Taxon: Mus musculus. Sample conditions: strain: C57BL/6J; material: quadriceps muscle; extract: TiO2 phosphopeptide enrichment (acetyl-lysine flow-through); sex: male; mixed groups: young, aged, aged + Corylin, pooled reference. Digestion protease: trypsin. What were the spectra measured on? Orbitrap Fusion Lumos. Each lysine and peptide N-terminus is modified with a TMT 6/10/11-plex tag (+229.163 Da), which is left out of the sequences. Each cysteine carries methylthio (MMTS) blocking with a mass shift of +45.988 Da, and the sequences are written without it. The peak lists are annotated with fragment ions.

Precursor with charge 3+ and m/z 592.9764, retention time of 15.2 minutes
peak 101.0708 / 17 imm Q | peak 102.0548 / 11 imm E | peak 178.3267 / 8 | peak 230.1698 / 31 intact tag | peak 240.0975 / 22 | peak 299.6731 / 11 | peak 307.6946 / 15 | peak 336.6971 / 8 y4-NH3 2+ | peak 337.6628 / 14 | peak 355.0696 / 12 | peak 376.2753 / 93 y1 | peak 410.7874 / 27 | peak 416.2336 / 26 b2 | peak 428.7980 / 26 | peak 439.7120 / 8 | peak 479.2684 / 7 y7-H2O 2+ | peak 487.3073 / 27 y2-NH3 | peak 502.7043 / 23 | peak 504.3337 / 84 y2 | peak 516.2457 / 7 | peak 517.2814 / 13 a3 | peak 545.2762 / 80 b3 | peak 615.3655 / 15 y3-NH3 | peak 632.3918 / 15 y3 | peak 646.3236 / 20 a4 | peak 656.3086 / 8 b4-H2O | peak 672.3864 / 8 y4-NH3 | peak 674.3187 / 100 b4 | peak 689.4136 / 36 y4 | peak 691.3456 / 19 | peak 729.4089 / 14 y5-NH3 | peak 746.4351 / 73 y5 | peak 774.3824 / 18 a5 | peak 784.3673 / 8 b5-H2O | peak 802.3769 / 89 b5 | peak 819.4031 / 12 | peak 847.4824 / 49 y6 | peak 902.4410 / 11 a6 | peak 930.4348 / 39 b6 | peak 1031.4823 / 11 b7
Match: GEEEQQTGGQQK 99%
Modifications: only the fixed ones
Chemical formula: C67[13C]8H123N19[15N]2O28
Calculated mass: 1775.9056 Da
Explained intensity: 82%
Neutral mass: 1775.907 Da
Residues whose order the peaks leave open: G1-E2